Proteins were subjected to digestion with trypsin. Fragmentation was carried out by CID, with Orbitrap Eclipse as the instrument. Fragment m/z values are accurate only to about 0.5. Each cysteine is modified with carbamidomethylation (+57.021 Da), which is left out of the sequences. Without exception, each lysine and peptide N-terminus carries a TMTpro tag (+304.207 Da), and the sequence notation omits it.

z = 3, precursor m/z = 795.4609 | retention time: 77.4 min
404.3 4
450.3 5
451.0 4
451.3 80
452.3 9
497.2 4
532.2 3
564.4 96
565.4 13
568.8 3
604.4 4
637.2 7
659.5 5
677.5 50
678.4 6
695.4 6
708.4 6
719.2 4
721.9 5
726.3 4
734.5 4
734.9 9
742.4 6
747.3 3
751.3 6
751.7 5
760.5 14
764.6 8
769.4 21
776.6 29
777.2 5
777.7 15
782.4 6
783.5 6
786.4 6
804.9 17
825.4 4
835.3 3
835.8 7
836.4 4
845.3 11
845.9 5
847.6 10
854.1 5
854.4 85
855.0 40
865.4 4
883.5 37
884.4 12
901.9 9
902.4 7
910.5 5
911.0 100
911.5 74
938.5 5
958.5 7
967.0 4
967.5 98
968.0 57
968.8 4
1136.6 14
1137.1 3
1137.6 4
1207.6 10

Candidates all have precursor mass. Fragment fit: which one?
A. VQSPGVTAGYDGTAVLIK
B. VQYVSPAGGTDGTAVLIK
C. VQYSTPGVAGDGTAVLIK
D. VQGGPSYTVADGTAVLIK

Chosen: C (VQYSTPGVAGDGTAVLIK).

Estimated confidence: very strong, 99%
Annotation: 404.3 -> b1, 451.3 -> y1, 452.3 -> y1 iso1, 532.2 -> b2, 564.4 -> y2, 565.4 -> y2 iso1, 604.4 -> b9++, 659.5 -> y3-H2O, 677.5 -> y3, 695.4 -> b3, 751.7 -> y13++, 760.5 -> b13-H2O++, 769.4 -> b13++, 776.6 -> y4, 782.4 -> b4, 804.9 -> b14++, 845.3 -> y15++ or b15-H2O++, 847.6 -> y5, 854.4 -> b15++, 883.5 -> b5, 884.4 -> b5 iso1, 901.9 -> b16-H2O++, 911.0 -> b16++, 967.5 -> b17++, 1136.6 -> b8, 1207.6 -> b9